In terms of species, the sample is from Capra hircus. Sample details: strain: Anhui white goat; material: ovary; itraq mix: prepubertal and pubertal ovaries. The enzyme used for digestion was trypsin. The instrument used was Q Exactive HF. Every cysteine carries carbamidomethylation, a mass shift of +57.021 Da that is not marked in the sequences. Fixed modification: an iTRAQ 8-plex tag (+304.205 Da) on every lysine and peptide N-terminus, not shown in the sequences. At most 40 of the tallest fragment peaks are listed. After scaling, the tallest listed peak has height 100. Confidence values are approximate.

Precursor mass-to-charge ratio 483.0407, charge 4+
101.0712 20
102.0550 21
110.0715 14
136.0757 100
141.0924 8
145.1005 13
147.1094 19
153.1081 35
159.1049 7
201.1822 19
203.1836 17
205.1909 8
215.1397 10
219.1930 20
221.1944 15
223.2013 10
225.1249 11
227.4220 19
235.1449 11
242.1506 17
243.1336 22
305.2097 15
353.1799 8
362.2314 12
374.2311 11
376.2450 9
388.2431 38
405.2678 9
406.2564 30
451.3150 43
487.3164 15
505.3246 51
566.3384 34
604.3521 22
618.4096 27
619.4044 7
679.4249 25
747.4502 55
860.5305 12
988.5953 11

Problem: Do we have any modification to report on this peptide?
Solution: No modification to report.

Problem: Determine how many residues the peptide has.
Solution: Residue count: 11.

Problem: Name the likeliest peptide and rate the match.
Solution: {"TVLELQYVLDK": "almost certain"}

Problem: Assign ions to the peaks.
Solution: 101.0712 is immonium Q | 102.0550 is immonium E | 136.0757 is immonium Y | 215.1397 is internal LE-CO | 242.1506 is internal LQ | 243.1336 is internal LE | 305.2097 is intact tag | 406.2564 is b1 | 451.3150 is y1 | 487.3164 is b2-H2O | 505.3246 is b2 | 566.3384 is y2 | 618.4096 is b3 | 679.4249 is y3 | 747.4502 is b4 | 860.5305 is b5 | 988.5953 is b6

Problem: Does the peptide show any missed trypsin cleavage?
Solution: Zero missed sites.